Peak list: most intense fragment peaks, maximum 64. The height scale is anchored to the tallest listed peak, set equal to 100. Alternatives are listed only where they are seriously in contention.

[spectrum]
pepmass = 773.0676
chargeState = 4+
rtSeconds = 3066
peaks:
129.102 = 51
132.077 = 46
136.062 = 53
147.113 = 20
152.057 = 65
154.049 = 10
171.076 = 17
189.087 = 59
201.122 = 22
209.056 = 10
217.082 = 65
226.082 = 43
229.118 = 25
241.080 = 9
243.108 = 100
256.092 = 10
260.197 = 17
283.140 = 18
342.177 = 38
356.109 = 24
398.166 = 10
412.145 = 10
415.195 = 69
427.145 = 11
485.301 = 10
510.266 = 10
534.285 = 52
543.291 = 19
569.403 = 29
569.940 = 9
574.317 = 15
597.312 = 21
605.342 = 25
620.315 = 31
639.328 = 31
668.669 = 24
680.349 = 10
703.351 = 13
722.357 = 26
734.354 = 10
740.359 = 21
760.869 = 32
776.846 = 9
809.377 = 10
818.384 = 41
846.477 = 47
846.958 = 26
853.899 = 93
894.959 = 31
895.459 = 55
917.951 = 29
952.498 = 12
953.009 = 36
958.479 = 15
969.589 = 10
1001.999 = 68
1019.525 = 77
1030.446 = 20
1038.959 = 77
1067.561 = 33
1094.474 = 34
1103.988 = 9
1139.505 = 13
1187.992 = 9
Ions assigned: 226.08 -> b2-NH3, 243.11 -> b2, 283.14 -> internal PGQ, 342.18 -> b3, 398.17 -> y4-NH3, 415.20 -> y4, 510.27 -> y9^2+, 543.29 -> y5, 574.32 -> y10^2+, 605.34 -> internal PEIHK, 680.35 -> y6, 703.35 -> y12^2+, 760.87 -> y13^2+, 809.38 -> y14-H2O^2+, 818.38 -> y14^2+, 853.90 -> y15^2+, 1019.53 -> y9, 1030.45 -> y18^2+, 1038.96 -> y19-H3PO4^2+, 1187.99 -> y21^2+
Putative IDs:
- NQVEEDAEDS[Phospho]GEADDEEKPEIHKPGQN, probability 0.99
Formula: C121H186N35O58P
Monoisotopic mass: 3088.2419 Da
Error: -0.2 ppm
Intensity explained: 37%
Backbone bonds with an ion: 13 of 26
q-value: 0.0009
Protein: WD repeat and HMG-box DNA-binding protein 1 (WDHD1, O75717)
Taxon: Homo sapiens
Precursor neutral mass: 3088.241 Da
Cleavage: one end was not made by the enzyme
Stretches of unproven order: N1-Q2, E4-D6, A7-D9, S10-E12, P19-I21, P24-N27

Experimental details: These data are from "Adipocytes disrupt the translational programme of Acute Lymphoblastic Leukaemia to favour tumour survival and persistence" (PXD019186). Sample: Homo sapiens. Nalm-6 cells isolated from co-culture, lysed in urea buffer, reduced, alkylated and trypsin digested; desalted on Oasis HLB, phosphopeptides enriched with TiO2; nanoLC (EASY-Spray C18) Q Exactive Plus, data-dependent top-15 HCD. Sample conditions: strain: Nalm-6; material: leukaemia cells isolated from co-culture; health: acute lymphoblastic leukaemia; medium: RPMI 1640 with 10% FBS; extract: phosphopeptides (TiO2 enrichment). Protease for the digest: trypsin.